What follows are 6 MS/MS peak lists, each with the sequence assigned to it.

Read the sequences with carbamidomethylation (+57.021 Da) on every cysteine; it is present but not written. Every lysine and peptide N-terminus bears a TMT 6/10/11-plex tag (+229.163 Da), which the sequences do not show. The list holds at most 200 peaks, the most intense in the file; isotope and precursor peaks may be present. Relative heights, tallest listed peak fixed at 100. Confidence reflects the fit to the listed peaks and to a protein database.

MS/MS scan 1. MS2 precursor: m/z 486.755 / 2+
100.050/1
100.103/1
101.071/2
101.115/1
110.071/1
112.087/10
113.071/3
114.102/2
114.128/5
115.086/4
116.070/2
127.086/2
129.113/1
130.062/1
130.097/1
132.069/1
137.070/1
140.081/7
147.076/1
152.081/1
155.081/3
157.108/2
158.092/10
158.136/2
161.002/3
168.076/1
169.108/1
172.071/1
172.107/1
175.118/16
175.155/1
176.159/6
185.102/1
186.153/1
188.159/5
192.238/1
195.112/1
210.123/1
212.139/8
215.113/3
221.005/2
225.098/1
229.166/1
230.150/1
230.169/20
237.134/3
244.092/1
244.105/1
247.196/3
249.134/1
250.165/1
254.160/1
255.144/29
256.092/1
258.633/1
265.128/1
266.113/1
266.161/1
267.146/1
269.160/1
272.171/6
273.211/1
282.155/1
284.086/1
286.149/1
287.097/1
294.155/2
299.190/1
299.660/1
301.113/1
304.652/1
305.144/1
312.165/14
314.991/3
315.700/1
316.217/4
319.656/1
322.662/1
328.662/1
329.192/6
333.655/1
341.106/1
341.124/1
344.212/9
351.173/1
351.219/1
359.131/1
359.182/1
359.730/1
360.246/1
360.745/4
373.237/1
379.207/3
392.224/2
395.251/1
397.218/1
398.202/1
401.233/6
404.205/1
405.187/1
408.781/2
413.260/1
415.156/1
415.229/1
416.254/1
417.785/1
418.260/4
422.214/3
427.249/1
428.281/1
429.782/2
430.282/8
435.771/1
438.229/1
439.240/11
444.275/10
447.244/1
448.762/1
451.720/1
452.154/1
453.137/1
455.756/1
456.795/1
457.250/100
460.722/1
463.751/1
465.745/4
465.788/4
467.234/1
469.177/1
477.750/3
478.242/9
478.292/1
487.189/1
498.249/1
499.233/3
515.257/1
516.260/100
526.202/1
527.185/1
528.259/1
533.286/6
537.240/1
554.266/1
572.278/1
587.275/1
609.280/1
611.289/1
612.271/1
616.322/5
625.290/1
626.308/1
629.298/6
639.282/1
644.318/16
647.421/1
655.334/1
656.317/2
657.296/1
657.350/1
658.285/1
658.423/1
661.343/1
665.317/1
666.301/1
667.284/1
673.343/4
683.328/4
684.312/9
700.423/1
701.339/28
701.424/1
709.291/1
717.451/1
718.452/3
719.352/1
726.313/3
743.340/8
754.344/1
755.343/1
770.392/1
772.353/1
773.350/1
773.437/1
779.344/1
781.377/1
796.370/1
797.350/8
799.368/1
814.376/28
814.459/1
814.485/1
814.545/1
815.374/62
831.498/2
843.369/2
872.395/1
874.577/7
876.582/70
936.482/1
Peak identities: 175.118 is y1+ +R; 272.171 is y2+ +P; 329.192 is y3+ +G; 457.250 is y4+ +Q; 572.278 is y5+ +D; 629.298 is y6+ +G; 344.212 is b1+ +N; 401.233 is b2+ +G; 516.260 is b3+ +D; 644.318 is b4+ +Q; 701.339 is b5+ +G; 157.108 is y1-H2O+; 158.092 is y1-NH3+; 254.160 is y2-H2O+; 255.144 is y2-NH3+; 312.165 is y3-NH3+; 439.240 is y4-H2O+; 554.266 is y5-H2O+; 611.289 is y6-H2O+; 612.271 is y6-NH3+; 498.249 is b3-H2O+; 499.233 is b3-NH3+; 626.308 is b4-H2O+; 683.328 is b5-H2O+; 684.312 is b5-NH3+; 316.217 is a1+; 373.237 is a2+; 616.322 is a4+; 673.343 is a5+; 477.750 is precursor-H2O++; 478.242 is precursor-NH3++; 127.086 is GP-CO internal; 155.081 is GP internal; 244.092 is DQ internal; 301.113 is GDQ internal; 101.071 is Q immonium; 112.087 is R-NH3 immonium; 129.113 is R immonium; 230.169 is intact tag
Peptide call: NGDQGPR, 0.99
Modified residues: only the fixed ones; Theoretical neutral mass: 971.4987 Da; Intensity explained: 54%; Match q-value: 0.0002; Taxon: Nematostella vectensis

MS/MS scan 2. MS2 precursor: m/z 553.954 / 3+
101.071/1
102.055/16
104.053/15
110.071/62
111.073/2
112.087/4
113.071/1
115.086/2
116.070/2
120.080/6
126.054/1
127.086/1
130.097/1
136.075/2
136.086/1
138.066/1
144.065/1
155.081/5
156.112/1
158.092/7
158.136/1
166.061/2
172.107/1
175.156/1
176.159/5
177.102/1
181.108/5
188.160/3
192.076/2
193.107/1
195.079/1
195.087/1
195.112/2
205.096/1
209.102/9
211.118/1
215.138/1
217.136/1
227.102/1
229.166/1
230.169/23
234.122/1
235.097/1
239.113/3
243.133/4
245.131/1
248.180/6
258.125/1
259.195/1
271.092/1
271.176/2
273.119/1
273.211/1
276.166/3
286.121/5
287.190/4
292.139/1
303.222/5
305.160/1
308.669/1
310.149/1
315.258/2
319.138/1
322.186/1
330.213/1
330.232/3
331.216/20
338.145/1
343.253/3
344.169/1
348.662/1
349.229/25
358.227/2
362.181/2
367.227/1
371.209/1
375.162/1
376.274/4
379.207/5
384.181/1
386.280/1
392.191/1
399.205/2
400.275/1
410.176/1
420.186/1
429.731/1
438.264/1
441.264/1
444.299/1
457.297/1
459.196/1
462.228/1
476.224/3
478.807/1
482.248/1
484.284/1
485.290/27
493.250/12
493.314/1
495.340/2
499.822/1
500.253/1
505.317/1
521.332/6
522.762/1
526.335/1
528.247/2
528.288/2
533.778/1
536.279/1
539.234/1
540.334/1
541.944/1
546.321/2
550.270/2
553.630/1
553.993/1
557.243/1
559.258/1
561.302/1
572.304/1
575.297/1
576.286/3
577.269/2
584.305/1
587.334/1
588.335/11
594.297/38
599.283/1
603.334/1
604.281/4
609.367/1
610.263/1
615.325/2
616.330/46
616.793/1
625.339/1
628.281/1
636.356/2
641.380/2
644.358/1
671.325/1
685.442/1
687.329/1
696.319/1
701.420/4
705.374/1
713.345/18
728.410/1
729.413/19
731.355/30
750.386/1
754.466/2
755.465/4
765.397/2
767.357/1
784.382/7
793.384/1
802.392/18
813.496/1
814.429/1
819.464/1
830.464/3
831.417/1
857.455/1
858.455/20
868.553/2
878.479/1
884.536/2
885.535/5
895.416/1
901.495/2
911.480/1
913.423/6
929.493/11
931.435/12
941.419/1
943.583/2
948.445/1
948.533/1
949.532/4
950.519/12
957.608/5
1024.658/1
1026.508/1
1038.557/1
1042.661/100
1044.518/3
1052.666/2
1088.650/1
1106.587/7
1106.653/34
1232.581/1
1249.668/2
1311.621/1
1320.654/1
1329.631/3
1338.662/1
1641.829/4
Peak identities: 322.186 is y2+ +FR; 379.207 is y3+ +G; 493.250 is y4+ +N; 594.297 is y5+ +T; 731.355 is y6+ +H; 802.392 is y7+ +A; 931.435 is y8+ +E; 1044.518 is y9+ +L; 522.762 is y9++; 1232.581 is y11+ +GM; 616.793 is y11++; 1329.631 is y12+ +P; 331.216 is b1+ +T; 485.290 is b3+ +PG; 616.330 is b4+ +M; 729.413 is b5+ +L; 858.455 is b6+ +E; 929.493 is b7+ +A; 533.778 is b8++ +H; 584.305 is b9++ +T; 1338.662 is b11+ +NG; 158.092 is y1-NH3+; 305.160 is y2-NH3+; 362.181 is y3-NH3+; 476.224 is y4-NH3+; 576.286 is y5-H2O+; 577.269 is y5-NH3+; 713.345 is y6-H2O+; 784.382 is y7-H2O+; 913.423 is y8-H2O+; 1026.508 is y9-H2O+; 1311.621 is y12-H2O+; 911.480 is b7-H2O+; 575.297 is b9-H2O++; 1320.654 is b11-H2O+; 303.222 is a1+; 400.275 is a2+; 457.297 is a3+; 588.335 is a4+; 701.420 is a5+; 830.464 is a6+; 901.495 is a7+; 127.086 is PG-CO internal; 155.081 is PG internal; 177.102 is GF-CO internal; 181.108 is AH-CO internal; 205.096 is GF internal; 209.102 is AH internal; 211.118 is HT-CO internal; 215.138 is LE-CO internal; 217.136 is ML-CO internal; 239.113 is HT internal; 243.133 is LE internal; 245.131 is ML internal; 273.119 is TNG internal; 286.121 is PGM internal; 292.139 is AHT-H2O internal; 310.149 is AHT internal; 319.138 is NGF internal; 338.145 is EAH internal; 399.205 is PGML internal; 410.176 is HTNG internal; 420.186 is TNGF internal; 528.247 is PGMLE internal; 599.283 is PGMLEA internal; 102.055 is E immonium; 104.053 is M immonium; 110.071 is H immonium; 112.087 is R-NH3 immonium; 120.080 is F immonium; 230.169 is intact tag; 111.073 is H immonium iso1
Peptide call: TPGMLEAHTNGFR, 0.99
Modified residues: only the fixed ones; Theoretical neutral mass: 1658.8402 Da; Intensity explained: 60%; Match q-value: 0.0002; Taxon: Nematostella vectensis

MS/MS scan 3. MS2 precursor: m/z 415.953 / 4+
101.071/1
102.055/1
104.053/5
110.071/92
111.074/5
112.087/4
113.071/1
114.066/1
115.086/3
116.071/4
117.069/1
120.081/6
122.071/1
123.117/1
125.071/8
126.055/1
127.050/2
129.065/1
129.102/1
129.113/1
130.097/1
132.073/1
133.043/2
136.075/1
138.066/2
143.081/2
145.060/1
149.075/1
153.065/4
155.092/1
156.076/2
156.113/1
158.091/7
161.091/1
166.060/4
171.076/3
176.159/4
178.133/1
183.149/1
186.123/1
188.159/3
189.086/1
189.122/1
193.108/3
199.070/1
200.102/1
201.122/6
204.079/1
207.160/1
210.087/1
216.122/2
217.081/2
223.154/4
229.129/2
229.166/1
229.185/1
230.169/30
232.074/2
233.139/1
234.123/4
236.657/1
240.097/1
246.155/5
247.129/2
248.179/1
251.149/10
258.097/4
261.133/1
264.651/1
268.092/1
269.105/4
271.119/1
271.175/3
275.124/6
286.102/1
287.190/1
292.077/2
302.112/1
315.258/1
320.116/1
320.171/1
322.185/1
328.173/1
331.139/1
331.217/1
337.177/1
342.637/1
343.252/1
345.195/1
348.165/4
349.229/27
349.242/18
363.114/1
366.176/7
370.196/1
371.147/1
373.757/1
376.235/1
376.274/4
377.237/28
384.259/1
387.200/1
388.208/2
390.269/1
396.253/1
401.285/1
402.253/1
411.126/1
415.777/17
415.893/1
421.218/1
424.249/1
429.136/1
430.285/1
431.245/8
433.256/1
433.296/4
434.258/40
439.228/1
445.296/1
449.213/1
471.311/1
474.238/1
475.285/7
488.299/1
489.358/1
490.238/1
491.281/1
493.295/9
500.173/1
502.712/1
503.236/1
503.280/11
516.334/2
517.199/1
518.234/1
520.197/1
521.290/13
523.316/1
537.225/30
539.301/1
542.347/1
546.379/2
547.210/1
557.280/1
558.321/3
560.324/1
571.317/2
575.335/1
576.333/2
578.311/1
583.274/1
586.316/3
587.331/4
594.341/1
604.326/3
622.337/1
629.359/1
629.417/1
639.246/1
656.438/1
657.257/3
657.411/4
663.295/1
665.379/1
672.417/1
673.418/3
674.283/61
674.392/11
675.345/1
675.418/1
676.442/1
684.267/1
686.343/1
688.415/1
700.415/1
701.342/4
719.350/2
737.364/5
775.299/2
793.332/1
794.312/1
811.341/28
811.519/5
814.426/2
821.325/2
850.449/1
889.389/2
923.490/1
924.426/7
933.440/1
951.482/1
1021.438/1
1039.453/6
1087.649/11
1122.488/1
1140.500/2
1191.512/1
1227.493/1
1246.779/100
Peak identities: 246.155 is y2+ +AR; 537.225 is y4+ +MC; 674.283 is y5+ +H; 811.341 is y6+ +H; 271.119 is y6+++; 924.426 is y7+ +L; 1039.453 is y8+ +D; 1140.500 is y9+ +T; 377.237 is b1+ +F; 434.258 is b2+ +G; 521.290 is b3+ +S; 622.337 is b4+ +T; 737.364 is b5+ +D; 850.449 is b6+ +L; 158.091 is y1-NH3+; 229.129 is y2-NH3+; 520.197 is y4-NH3+; 657.257 is y5-NH3+; 794.312 is y6-NH3+; 1021.438 is y8-H2O+; 1122.488 is y9-H2O+; 503.280 is b3-H2O+; 604.326 is b4-H2O+; 719.350 is b5-H2O+; 349.242 is a1+; 493.295 is a3+; 594.341 is a4+; 127.050 is GS-H2O internal; 145.060 is GS internal; 161.091 is ST-CO internal; 171.076 is ST-H2O internal; 189.086 is ST internal; 199.070 is TD-H2O internal; 204.079 is CA-CO internal; 217.081 is TD internal; 223.154 is LH-CO internal; 232.074 is CA internal; 247.129 is HH-CO internal; 251.149 is LH internal; 269.105 is HM internal; 275.124 is HH internal; 292.077 is MC internal; 363.114 is MCA internal; 366.176 is DLH internal; 388.208 is LHH internal; 429.136 is HMC internal; 500.173 is HMCA internal; 503.236 is DLHH internal; 104.053 is M immonium; 110.071 is H immonium; 112.087 is R-NH3 immonium; 120.081 is F immonium; 129.113 is R immonium; 133.043 is C(cam) immonium; 230.169 is intact tag; 111.074 is H immonium iso1
Peptide call: FGSTDLHHMCAR, 0.99
Modified residues: only the fixed ones; Theoretical neutral mass: 1659.7813 Da; Intensity explained: 57%; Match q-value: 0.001; Taxon: Nematostella vectensis

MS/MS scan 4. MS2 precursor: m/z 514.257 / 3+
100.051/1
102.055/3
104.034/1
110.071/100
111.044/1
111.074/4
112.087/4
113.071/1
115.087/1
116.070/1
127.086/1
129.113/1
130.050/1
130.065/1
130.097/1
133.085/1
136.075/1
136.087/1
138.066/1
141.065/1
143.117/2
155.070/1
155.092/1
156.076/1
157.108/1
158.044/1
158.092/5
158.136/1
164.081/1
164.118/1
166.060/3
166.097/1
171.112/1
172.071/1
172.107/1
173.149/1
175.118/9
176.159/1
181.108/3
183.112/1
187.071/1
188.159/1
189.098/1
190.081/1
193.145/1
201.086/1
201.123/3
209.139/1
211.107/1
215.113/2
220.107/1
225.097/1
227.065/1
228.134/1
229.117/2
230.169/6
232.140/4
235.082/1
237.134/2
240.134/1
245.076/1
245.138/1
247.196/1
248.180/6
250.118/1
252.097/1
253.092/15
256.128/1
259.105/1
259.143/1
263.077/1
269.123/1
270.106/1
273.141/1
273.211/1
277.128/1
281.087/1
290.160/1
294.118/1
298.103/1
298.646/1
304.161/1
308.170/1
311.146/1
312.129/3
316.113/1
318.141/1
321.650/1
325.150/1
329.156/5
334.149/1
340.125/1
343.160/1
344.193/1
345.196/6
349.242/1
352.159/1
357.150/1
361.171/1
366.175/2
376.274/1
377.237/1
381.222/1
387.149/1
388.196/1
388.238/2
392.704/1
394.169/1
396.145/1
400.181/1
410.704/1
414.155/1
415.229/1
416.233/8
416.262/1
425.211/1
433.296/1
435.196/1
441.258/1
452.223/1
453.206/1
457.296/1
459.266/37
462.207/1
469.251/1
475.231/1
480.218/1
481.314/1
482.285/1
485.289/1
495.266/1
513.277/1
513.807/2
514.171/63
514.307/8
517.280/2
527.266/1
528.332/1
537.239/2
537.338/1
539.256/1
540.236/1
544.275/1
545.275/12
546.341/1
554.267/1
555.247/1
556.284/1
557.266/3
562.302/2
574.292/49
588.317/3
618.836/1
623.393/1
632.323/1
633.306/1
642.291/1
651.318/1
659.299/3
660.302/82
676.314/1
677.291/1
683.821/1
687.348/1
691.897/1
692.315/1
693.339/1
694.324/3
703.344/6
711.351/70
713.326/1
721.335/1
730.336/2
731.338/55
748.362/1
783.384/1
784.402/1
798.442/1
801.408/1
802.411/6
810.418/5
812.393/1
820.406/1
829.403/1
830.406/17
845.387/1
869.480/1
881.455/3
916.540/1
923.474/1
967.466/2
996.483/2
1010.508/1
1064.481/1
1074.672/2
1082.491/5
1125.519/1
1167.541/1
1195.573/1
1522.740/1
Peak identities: 175.118 is y1+ +R; 232.140 is y2+ +G; 459.266 is y4+ +LN; 574.292 is y5+ +D; 711.351 is y6+ +H; 810.418 is y7+ +V; 881.455 is y8+ +A; 996.483 is y9+ +D; 1125.519 is y10+ +E; 345.196 is b1+ +D; 416.233 is b2+ +A; 545.275 is b3+ +E; 660.302 is b4+ +D; 731.338 is b5+ +A; 830.406 is b6+ +V; 967.466 is b7+ +H; 1082.491 is b8+ +D; 1195.573 is b9+ +L; 683.821 is b11++ +NG; 157.108 is y1-H2O+; 158.092 is y1-NH3+; 215.113 is y2-NH3+; 329.156 is y3-NH3+; 441.258 is y4-H2O+; 556.284 is y5-H2O+; 557.266 is y5-NH3+; 693.339 is y6-H2O+; 694.324 is y6-NH3+; 527.266 is b3-H2O+; 642.291 is b4-H2O+; 713.326 is b5-H2O+; 812.393 is b6-H2O+; 475.231 is b7-H2O++; 1064.481 is b8-H2O+; 388.238 is a2+; 517.280 is a3+; 703.344 is a5+; 802.411 is a6+; 143.117 is AV-CO internal; 171.112 is AV internal; 172.071 is NG internal; 187.071 is DA internal; 201.086 is AE internal; 201.123 is DL-CO internal; 209.139 is VH-CO internal; 225.097 is HD-CO internal; 227.065 is ED-H2O internal; 228.134 is LN internal; 229.117 is DL internal; 237.134 is VH internal; 245.076 is ED internal; 253.092 is HD internal; 298.103 is AED-H2O internal; 308.170 is AVH internal; 316.113 is AED internal; 343.160 is DLN internal; 352.159 is VHD internal; 366.175 is HDL internal; 387.149 is AEDA internal; 400.181 is DLNG internal; 480.218 is HDLN internal; 102.055 is E immonium; 110.071 is H immonium; 112.087 is R-NH3 immonium; 129.113 is R immonium; 230.169 is intact tag; 111.074 is H immonium iso1
Peptide call: DAEDAVHDLNGR, 0.99
Modified residues: only the fixed ones; Theoretical neutral mass: 1539.7480 Da; Intensity explained: 77%; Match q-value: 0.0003; Taxon: Nematostella vectensis

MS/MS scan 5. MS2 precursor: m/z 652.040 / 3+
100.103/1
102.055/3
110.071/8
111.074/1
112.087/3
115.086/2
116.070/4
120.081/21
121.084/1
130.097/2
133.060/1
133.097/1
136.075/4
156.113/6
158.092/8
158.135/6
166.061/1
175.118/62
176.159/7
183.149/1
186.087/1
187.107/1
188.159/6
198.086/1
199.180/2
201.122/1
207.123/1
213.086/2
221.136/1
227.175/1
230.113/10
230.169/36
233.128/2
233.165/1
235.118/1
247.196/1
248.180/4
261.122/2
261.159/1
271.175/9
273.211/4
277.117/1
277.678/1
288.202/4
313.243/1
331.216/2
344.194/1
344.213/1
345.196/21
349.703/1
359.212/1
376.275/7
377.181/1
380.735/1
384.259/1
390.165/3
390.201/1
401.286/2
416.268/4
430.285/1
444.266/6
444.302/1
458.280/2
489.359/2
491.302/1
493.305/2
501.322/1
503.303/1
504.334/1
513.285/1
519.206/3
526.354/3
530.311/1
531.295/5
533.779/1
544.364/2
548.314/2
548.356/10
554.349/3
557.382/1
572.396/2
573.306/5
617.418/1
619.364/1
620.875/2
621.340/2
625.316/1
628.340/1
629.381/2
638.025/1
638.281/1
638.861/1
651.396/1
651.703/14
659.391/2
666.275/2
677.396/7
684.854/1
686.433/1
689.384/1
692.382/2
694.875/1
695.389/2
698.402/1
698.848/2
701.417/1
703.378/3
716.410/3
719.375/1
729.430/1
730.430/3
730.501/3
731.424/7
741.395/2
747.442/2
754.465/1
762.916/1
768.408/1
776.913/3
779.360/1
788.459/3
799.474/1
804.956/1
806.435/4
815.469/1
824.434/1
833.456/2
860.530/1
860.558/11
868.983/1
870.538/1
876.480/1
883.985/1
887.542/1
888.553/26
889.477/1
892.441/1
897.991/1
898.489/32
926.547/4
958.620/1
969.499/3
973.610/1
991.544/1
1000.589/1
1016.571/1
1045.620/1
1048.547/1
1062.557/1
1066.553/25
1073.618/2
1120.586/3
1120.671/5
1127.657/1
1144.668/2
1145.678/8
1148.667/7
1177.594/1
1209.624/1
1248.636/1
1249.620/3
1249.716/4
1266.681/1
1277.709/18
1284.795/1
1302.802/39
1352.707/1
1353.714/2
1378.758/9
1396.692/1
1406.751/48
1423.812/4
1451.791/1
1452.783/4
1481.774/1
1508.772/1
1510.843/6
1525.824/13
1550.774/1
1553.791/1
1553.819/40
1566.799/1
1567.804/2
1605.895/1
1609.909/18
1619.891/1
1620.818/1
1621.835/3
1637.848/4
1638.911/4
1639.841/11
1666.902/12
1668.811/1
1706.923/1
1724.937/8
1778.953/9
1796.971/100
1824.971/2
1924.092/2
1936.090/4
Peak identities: 175.118 is y1+ +R; 288.202 is y2+ +L; 401.286 is y3+ +I; 548.356 is y4+ +F; 677.396 is y5+ +E; 806.435 is y6+ +E; 969.499 is y7+ +Y; 1066.553 is y8+ +P; 533.779 is y8++; 1423.812 is y9+ +K; 1510.843 is y10+ +S; 1609.909 is y11+ +V; 345.196 is b1+ +D; 444.266 is b2+ +V; 531.295 is b3+ +S; 888.553 is b4+ +K; 493.305 is b5++ +P; 1148.667 is b6+ +Y; 1277.709 is b7+ +E; 1406.751 is b8+ +E; 1553.819 is b9+ +F; 1666.902 is b10+ +I; 158.092 is y1-NH3+; 271.175 is y2-NH3+; 384.259 is y3-NH3+; 659.391 is y5-H2O+; 1048.547 is y8-H2O+; 513.285 is b3-H2O+; 870.538 is b4-H2O+; 694.875 is b8-H2O++; 768.408 is b9-H2O++; 416.268 is a2+; 503.303 is a3+; 860.558 is a4+; 1120.671 is a6+; 1249.716 is a7+; 1378.758 is a8+; 1525.824 is a9+; 1638.911 is a10+; 187.107 is VS internal; 199.180 is IL-CO internal; 227.175 is IL internal; 233.128 is PY-CO internal; 233.165 is FI-CO internal; 261.122 is PY internal; 261.159 is FI internal; 277.117 is EF internal; 390.165 is PYE internal; 390.201 is EFI internal; 519.206 is PYEE internal; 526.354 is VSK-H2O internal; 544.364 is VSK internal; 666.275 is PYEEF internal; 779.360 is PYEEFI internal; 102.055 is E immonium; 112.087 is R-NH3 immonium; 120.081 is F immonium; 136.075 is Y immonium; 230.169 is intact tag; 121.084 is F immonium iso1
Peptide call: DVSKPYEEFILR, 0.99
Modified residues: only the fixed ones; Theoretical neutral mass: 1953.0977 Da; Intensity explained: 52%; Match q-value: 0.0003; Taxon: Nematostella vectensis

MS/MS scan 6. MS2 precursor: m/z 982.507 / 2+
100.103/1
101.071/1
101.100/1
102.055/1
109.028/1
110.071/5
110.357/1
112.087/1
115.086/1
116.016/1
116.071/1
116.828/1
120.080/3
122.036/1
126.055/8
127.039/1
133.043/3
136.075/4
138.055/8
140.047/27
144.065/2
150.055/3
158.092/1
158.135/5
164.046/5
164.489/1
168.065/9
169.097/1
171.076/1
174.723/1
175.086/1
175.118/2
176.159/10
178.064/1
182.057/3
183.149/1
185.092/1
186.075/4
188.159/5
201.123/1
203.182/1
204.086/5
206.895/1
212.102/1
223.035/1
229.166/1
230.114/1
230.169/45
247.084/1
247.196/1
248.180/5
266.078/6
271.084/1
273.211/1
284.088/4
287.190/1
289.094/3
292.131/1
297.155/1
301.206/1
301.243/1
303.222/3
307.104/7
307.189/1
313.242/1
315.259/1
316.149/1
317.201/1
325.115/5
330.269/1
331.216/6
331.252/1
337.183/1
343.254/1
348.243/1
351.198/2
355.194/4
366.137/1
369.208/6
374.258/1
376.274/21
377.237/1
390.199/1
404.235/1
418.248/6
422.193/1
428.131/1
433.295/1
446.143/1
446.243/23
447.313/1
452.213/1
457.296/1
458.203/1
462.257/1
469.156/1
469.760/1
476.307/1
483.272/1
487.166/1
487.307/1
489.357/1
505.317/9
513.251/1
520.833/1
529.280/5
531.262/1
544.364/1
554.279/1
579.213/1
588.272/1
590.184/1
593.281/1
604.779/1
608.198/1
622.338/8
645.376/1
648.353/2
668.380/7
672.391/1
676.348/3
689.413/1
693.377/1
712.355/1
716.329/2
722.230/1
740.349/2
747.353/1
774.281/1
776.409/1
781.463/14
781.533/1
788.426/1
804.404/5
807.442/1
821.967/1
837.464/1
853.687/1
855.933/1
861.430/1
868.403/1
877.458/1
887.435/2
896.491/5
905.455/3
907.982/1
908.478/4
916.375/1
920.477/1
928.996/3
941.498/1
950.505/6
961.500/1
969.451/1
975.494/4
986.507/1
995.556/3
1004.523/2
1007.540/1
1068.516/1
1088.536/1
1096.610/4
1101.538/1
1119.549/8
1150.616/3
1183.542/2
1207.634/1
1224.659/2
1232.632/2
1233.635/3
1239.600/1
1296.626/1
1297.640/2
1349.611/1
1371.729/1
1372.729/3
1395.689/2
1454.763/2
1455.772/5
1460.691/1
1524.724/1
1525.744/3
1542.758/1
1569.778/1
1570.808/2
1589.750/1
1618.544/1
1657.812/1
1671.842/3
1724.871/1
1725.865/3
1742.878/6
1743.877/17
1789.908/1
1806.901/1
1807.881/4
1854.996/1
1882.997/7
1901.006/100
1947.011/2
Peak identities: 376.274 is y1+ +K; 505.317 is y2+ +E; 668.380 is y3+ +Y; 781.463 is y4+ +L; 896.491 is y5+ +D; 995.556 is y6+ +V; 1096.610 is y7+ +T; 1224.659 is y8+ +Q; 1371.729 is y9+ +F; 331.216 is b1+ +T; 446.243 is b2+ +D; 593.281 is b3+ +M[Oxidation]; 740.349 is b4+ +F; 868.403 is b5+ +Q; 969.451 is b6+ +T; 1068.516 is b7+ +V; 1183.542 is b8+ +D; 1296.626 is b9+ +L; 487.307 is y2-H2O+; 1207.634 is y8-NH3+; 1454.763 is y10-CH4SO+; 529.280 is b3-CH4SO+; 676.348 is b4-CH4SO+; 804.404 is b5-CH4SO+; 905.455 is b6-CH4SO+; 1004.523 is b7-CH4SO+; 1119.549 is b8-CH4SO+; 1232.632 is b9-CH4SO+; 1395.689 is b10-CH4SO+; 303.222 is a1+; 418.248 is a2+; 712.355 is a4+; 950.505 is precursor-CH4SO++; 316.149 is TVD internal; 101.071 is Q immonium; 102.055 is E immonium; 120.080 is F immonium; 136.075 is Y immonium; 230.169 is intact tag
Peptide call: TDM[Oxidation]FQTVDLYEK, 0.99
Modified residues: oxidation on M3; Theoretical neutral mass: 1963.0014 Da; Intensity explained: 33%; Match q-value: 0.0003; Taxon: Nematostella vectensis

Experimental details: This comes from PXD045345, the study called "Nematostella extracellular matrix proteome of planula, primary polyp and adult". The sample originates from Nematostella vectensis. Proteins were subjected to digestion with trypsin. Mass spectrometer: Q Exactive.